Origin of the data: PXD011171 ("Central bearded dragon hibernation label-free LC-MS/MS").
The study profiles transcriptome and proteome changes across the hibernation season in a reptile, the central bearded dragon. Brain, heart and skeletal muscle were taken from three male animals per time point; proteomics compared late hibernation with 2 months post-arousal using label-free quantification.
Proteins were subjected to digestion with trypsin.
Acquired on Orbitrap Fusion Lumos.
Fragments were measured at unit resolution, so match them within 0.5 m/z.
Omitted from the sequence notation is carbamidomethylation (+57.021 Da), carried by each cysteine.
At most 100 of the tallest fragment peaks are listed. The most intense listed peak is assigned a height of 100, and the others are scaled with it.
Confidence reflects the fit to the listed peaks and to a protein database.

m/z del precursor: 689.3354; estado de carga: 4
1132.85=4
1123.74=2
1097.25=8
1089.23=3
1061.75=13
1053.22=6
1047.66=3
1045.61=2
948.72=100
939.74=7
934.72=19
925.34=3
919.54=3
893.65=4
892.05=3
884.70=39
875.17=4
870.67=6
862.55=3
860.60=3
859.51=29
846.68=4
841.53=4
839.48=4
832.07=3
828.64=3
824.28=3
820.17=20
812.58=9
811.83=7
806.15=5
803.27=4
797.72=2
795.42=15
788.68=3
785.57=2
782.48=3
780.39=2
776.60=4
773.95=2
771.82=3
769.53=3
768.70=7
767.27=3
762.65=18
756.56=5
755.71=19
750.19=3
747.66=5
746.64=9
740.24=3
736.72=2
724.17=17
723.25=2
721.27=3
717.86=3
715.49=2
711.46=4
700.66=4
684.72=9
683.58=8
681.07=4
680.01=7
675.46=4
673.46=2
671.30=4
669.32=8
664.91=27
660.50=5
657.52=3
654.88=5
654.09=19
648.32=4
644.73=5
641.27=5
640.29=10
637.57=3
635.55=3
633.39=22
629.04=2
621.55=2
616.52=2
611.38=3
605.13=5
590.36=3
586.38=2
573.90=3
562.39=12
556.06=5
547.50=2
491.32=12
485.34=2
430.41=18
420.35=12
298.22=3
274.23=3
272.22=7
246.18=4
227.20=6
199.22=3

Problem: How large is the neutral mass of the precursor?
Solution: 2753.312 Da [(m/z − 1.00728) × 4].

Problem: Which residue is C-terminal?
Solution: Residue: arginine (R).

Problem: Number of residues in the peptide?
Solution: A total of 25 residues.

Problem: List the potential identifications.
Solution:
- SWAAGREERQPLQEEQPEAAAGTSR | 0.99

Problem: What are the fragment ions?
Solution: y4 at 420.35 | y5 at 491.32 | y6 at 562.39 | y7 at 633.39 | y9 at 859.51 | y9^2 at 430.41 | y17^2 at 934.72 | b2 at 274.23 | b14^2 at 820.17 | b15^2 at 884.70 | b16^2 at 948.72 | b18^2 at 1061.75 | y9-H2O at 841.53 | b6-H2O at 611.38 | b13-H2O^2 at 746.64 | y9 M+1 at 860.60